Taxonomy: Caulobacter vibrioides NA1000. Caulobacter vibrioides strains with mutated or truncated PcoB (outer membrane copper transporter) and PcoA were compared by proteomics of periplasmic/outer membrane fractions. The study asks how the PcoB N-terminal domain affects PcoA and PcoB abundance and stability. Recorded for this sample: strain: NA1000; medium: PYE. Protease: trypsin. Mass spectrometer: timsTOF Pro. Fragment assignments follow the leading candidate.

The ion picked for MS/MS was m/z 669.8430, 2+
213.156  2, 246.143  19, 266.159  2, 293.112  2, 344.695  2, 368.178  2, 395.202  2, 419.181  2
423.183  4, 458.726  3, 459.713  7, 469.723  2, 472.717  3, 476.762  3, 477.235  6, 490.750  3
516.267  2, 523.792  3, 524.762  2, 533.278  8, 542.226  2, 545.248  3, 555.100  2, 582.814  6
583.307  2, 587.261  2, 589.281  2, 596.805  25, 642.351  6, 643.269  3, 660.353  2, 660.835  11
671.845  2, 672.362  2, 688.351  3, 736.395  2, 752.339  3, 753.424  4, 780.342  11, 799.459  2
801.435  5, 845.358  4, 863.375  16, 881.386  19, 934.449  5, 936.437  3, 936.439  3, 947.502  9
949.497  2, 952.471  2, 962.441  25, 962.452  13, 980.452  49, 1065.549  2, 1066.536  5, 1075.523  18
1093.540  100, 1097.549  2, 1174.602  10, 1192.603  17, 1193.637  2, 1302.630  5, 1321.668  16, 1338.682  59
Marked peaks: 1093.540 is b10, 1338.682 is p, 980.452 is b9, 596.805 is b11^2, 881.386 is b8, 246.143 is y2, 1075.523 is b10-H2O, 1192.603 is b11, 863.375 is b8-H2O, 962.452 is b9-H2O, 660.835 is p-H2O^2, 780.342 is b7, 1174.602 is b11-H2O, 947.502 is y9, 753.424 is y7, 752.339 is a7, 523.792 is y10^2, 1065.549 is a10, 395.202 is internal GHTV, 293.112 is b2, 736.395 is y7-NH3
Interpretation: EYVGHGHTVIVQ
Assignment confidence: 99%
Theoretical neutral mass: 1337.6728 Da
Precursor mass error: -1.0 ppm
Explained intensity: 70%
Cleavages seen: 8 of 11
Protein: Alanine dehydrogenase (CCNA_03689, A0A0H3CC84)
Cleavage: one end was not made by the enzyme
Order not fixed by the main ion series: E1-Y2, G4-H5, G6-H7